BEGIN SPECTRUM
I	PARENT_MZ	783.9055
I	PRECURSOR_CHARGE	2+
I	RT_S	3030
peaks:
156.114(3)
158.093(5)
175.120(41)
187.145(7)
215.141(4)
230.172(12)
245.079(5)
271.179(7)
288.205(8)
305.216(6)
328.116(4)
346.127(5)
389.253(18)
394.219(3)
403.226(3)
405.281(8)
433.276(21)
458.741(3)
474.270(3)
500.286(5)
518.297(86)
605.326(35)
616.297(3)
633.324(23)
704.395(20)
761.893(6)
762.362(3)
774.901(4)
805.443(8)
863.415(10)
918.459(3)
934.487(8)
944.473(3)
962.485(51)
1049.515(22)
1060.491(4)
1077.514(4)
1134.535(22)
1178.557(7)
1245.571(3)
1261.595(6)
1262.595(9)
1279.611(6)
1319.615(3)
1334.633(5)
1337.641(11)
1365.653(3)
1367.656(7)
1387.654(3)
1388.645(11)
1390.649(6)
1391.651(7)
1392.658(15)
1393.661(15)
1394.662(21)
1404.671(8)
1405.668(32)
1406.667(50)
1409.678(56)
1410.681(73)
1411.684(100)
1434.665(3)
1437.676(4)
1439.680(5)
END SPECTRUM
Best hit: [TMTpro]-QGDVTEDETIR
Match probability: 99%
Modified residues: a TMTpro tag on the N-terminus; Formula: C58[13C]7H108N16[15N]2O26; Precursor mass error: +6.8 ppm; Intensity explained: 50%; Protein match: Vacuolar protein-sorting-associated protein 36 (Vps36, Q91XD6); Observed mass: 1565.796 Da; Order not fixed by the main ion series: none
Matched peaks:
- 175.120: y1
- 288.205: y2
- 389.253: y3
- 518.297: y4
- 633.324: y5
- 762.362: y6
- 863.415: y7
- 962.485: y8
- 1077.514: y9
- 1134.535: y10
- 433.276: b1
- 605.326: b3
- 704.395: b4
- 805.443: b5
- 934.487: b6
- 1049.515: b7
- 1178.557: b8
- 1279.611: b9
- 158.093: y1-NH3
- 271.179: y2-NH3
- 500.286: y4-H2O
- 616.297: y5-NH3
- 944.473: y8-H2O
- 1060.491: y9-NH3
- 1261.595: b9-H2O
- 405.281: a1
- 774.901: precursor-H2O(2+)
- 187.145: internal-TI-CO
- 215.141: internal-TI
- 245.079: internal-ED
- 328.116: internal-TED-H2O
- 346.127: internal-TED
- 305.216: cleaved tag
- 1262.595: b9-H2O+i

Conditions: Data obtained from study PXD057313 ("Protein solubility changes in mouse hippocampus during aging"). Organism: Mus musculus. Digestion was done with trypsin. Peptides were fragmented with HCD and the spectra were recorded on Orbitrap Exploris 480.